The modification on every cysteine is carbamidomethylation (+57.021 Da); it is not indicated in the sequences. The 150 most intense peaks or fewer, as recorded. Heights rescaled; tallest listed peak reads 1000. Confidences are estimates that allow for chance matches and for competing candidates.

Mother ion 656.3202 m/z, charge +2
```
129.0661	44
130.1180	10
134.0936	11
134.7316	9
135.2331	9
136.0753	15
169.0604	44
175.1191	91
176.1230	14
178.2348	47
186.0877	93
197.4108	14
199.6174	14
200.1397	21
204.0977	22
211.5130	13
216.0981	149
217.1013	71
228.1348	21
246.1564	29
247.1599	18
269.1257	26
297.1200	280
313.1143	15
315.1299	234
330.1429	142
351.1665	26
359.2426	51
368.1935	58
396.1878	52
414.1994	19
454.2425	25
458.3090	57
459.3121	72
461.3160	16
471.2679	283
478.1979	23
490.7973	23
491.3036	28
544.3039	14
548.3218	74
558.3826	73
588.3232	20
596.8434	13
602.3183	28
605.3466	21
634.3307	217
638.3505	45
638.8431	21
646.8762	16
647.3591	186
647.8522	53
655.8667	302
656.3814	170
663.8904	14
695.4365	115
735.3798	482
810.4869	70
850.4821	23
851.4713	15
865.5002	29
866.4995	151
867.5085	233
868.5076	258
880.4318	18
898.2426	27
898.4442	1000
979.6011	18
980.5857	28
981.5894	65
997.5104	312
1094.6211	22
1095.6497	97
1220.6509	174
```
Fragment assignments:
175.1191,y1
471.2679,y4
634.3307,y5
735.3798,y6
368.1935,y6++
898.4442,y7
997.5104,y8
315.1299,b3
414.1994,b4
454.2425,y4-NH3
880.4318,y7-H2O
169.0604,b2-H2O
297.1200,b3-H2O
396.1878,b4-H2O
186.0877,internal GQ
200.1397,internal QV-CO
228.1348,internal QV
136.0753,imm(Y)
176.1230,y1 isotope
Top candidate: EGQVYTYPAQR (0.99)
PTMs: none
Theoretical neutral mass: 1310.6255 Da
Precursor mass error: +0.3 ppm
Explained intensity: 50%

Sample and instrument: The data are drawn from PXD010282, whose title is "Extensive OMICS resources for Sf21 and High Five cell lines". Organisms in this study: Spodoptera frugiperda and Trichoplusia ni. Sample details: strain: High Five; material: cells; extract: tryptic peptides, high pH reversed-phase prefractionated; method: MaxQuant Andromeda peak list, HCD FTMS. Proteolysis was carried out with trypsin. Multiply charged fragments may be listed at their singly charged m/z, since the data were charge-deconvoluted.